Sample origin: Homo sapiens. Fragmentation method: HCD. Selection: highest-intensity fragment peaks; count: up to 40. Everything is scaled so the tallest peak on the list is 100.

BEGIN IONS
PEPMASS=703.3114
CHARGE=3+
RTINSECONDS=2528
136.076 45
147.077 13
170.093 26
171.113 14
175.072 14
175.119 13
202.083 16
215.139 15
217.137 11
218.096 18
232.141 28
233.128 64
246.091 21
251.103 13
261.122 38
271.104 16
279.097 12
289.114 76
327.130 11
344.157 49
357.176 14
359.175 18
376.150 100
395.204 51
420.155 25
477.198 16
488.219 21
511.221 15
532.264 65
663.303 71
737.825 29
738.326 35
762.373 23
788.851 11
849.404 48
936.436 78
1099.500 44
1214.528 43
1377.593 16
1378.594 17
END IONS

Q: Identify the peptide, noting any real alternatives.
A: SSNMLTPYDYSSVMHYGR, 0.99

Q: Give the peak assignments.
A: 136.076 Imm-Y; 147.077 a2; 175.072 b2; 175.119 y1; 202.083 int. SN; 215.139 int. LT; 218.096 int. NM-CO; 232.141 y2; 246.091 int. NM; 251.103 int. YS; 261.122 a3; 271.104 b3-H2O; 279.097 int. YD; 289.114 b3; 359.175 int. NML; 376.150 int. PYD; 395.204 y3; 420.155 b4; 477.198 int. TPYD; 532.264 y4; 663.303 y5; 737.825 y12^2; 738.326 y12^2 M+1; 762.373 y6; 849.404 y7; 936.436 y8; 1099.500 y9; 1214.528 y10; 1377.593 y11; 1378.594 y11 M+1

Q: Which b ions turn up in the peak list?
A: b2, b3 and b4.

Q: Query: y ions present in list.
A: y1, y2, y3, y4, y5, y6, y7, y8, y9, y10, y11 and y12.

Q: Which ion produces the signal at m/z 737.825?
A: Peak m/z 737.825 -> y12^2: the last 12 residues (PYDYSSVMHYGR), charge 2+.